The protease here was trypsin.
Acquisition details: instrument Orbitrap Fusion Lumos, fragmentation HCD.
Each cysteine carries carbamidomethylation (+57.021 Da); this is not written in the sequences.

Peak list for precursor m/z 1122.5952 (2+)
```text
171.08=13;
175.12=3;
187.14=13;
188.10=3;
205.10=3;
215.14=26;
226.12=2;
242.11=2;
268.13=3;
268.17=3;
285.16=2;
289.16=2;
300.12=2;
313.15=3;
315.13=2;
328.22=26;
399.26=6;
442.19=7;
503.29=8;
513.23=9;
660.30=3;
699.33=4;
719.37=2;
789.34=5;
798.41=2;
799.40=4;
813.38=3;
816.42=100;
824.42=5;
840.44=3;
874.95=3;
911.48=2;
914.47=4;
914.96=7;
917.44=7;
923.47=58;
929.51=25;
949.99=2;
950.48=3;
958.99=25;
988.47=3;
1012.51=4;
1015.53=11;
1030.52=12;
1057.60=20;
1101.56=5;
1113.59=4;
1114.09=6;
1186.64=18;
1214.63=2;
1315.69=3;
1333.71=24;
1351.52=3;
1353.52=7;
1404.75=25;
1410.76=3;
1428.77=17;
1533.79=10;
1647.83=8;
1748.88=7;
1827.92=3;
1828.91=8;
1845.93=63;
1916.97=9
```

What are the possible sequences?
TLLAPTNEAFEKIPSETLNR
P(correct): 99%

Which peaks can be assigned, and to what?
175.12	y1
187.14	a2
215.14	b2
289.16	y2
313.15	int. PTN
315.13	int. NEA
328.22	b3
399.26	b4
442.19	int. PTNE
503.29	y4
513.23	int. PTNEA
660.30	int. PTNEAF
719.37	y6
798.41	y7-H2O
799.40	y7-NH3
816.42	y7
824.42	y14++
840.44	b8
874.95	y15++
911.48	b9
914.47	y16-H2O++
914.96	y16-NH3++
923.47	y16++
929.51	y8
949.99	y17-H2O++
950.48	y17-NH3++
958.99	y17++
1015.53	y18++
1057.60	y9
1113.59	p-H2O++
1114.09	p-NH3++
1186.64	y10
1315.69	b12
1333.71	y11
1404.75	y12
1410.76	b13-H2O
1428.77	b13
1533.79	y13
1647.83	y14
1748.88	y15
1827.92	y16-H2O
1828.91	y16-NH3
1845.93	y16
1916.97	y17

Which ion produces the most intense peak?
The peak at m/z 816.42 comes from y7, that is, the last 7 residues (PSETLNR), charge 1+.

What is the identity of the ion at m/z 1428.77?
The peak at m/z 1428.77 is the ion b13, which here means the first 13 residues (TLLAPTNEAFEKI), charge 1+.

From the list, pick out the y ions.
y1, y2, y4, y6, y7, y8, y9, y10, y11, y12, y13, y14, y15, y16, y17 and y18.

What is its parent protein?
Transforming growth factor-beta-induced protein ig-h3 (TGFBI, Q15582), residues 276 to 295.